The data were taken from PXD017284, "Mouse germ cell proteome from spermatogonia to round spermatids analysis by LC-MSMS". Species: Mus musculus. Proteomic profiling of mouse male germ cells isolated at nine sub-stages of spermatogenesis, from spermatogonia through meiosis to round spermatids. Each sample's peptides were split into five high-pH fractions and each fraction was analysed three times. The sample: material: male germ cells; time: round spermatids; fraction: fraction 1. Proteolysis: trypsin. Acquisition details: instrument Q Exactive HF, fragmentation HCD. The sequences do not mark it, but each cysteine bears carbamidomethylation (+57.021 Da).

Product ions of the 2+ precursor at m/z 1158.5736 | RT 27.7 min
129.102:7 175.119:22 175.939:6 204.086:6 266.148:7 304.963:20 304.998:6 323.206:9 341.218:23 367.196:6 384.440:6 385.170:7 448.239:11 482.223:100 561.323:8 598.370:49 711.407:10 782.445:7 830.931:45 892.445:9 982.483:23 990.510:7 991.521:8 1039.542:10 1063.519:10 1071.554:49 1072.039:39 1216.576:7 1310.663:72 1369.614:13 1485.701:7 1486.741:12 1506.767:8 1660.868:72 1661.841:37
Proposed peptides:
1. SSPPATDPGPVPSSPSQEPPTKR [very likely]
Chemical formula: C99H158N28O36
Calculated mass: 2315.1394 Da
Error: -2.9 ppm
Intensity explained: 61%
Cleavages seen: 7 of 22
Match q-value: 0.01
Measured neutral mass: 2315.133 Da
Labelled peaks:
* 175.119 = y1
* 598.370 = y5
* 1039.542 = y9
* 1310.663 = y12
* 1506.767 = y14
* 1660.868 = y16
* 830.931 = y16²⁺
* 1071.554 = y21²⁺
* 266.148 = int PPA
* 367.196 = int PPAT
* 385.170 = int PATD
* 482.223 = int PPATD